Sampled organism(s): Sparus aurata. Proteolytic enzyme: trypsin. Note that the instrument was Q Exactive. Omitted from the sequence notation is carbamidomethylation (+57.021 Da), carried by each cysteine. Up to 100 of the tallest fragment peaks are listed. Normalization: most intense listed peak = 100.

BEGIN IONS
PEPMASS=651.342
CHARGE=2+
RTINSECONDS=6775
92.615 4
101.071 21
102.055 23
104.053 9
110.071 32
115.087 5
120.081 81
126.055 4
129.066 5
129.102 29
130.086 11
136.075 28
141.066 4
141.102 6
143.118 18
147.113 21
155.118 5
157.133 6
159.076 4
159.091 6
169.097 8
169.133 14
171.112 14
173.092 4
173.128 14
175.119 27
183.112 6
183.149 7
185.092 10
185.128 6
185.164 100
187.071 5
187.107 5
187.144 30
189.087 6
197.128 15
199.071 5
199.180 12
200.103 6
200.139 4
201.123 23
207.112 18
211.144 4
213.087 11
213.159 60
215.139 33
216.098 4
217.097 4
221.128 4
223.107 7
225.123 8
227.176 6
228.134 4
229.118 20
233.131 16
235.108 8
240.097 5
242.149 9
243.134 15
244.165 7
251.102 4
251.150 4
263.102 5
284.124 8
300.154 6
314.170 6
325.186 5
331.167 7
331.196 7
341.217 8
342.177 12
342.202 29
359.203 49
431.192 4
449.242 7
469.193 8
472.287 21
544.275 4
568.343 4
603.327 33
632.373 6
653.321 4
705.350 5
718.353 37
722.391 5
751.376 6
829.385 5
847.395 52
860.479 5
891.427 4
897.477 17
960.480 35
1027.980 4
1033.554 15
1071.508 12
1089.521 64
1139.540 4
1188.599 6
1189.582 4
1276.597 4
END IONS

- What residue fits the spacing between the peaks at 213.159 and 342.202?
  The step is 129.043; glutamate (E) has residue mass 129.043 and matches it.

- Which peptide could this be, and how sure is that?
  LVELEDMLPSR
Confidence: 99%

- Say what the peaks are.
  102.06 = imm(E); 104.05 = imm(M); 175.12 = y1; 185.16 = a2; 213.16 = b2; 342.18 = y3-NH3; 342.20 = b3; 359.20 = y3; 472.29 = y4; 603.33 = y5; 718.35 = y6; 829.39 = y7-H2O; 847.40 = y7; 960.48 = y8; 1071.51 = y9-H2O; 1089.52 = y9; 1188.60 = y10